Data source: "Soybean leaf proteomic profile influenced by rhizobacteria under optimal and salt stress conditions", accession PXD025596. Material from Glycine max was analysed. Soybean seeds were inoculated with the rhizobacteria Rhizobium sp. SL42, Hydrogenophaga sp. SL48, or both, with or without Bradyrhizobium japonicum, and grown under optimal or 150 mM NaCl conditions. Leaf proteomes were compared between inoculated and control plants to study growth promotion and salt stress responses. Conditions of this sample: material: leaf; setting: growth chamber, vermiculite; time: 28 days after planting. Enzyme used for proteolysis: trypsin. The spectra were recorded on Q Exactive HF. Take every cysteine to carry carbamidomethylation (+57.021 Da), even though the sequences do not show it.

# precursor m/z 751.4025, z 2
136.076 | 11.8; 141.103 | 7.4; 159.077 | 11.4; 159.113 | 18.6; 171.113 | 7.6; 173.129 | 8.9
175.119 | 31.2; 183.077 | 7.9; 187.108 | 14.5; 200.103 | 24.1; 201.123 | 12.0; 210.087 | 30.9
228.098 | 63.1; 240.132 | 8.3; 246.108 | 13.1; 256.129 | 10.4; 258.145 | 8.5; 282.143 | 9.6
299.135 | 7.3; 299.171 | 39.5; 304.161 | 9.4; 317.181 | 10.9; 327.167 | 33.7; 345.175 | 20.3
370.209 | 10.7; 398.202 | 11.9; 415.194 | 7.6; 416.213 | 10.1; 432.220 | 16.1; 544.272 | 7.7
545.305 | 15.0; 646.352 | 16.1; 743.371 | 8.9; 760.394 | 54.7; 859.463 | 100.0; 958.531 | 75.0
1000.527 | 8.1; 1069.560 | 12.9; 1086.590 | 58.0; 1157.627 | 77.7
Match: ASSVAQVVNTLQER (99%)
Protein: ATP synthase subunit alpha, chloroplastic (atpA, Q2PMS8); Residues: 203-216; Measured neutral mass: 1500.790 Da; Residues the ladder does not order: A1-S2
Peaks accounted for:
136.076 | 11.8 none; 141.103 | 7.4 none; 159.077 | 11.4 b2; 159.113 | 18.6 internal SV-CO; 171.113 | 7.6 internal VA; 173.129 | 8.9 none
175.119 | 31.2 y1; 183.077 | 7.9 none; 187.108 | 14.5 internal SV; 200.103 | 24.1 internal AQ; 201.123 | 12.0 none; 210.087 | 30.9 none
228.098 | 63.1 b3-H2O; 240.132 | 8.3 internal SVA-H2O; 246.108 | 13.1 b3; 256.129 | 10.4 none; 258.145 | 8.5 internal SVA; 282.143 | 9.6 none
299.135 | 7.3 none; 299.171 | 39.5 internal VAQ; 304.161 | 9.4 y2; 317.181 | 10.9 a4; 327.167 | 33.7 b4-H2O; 345.175 | 20.3 b4
370.209 | 10.7 none; 398.202 | 11.9 b5-H2O; 415.194 | 7.6 y3-NH3; 416.213 | 10.1 b5; 432.220 | 16.1 y3; 544.272 | 7.7 b6
545.305 | 15.0 y4; 646.352 | 16.1 y5; 743.371 | 8.9 y6-NH3; 760.394 | 54.7 y6; 859.463 | 100.0 y7; 958.531 | 75.0 y8
1000.527 | 8.1 none; 1069.560 | 12.9 y9-NH3; 1086.590 | 58.0 y9; 1157.627 | 77.7 y10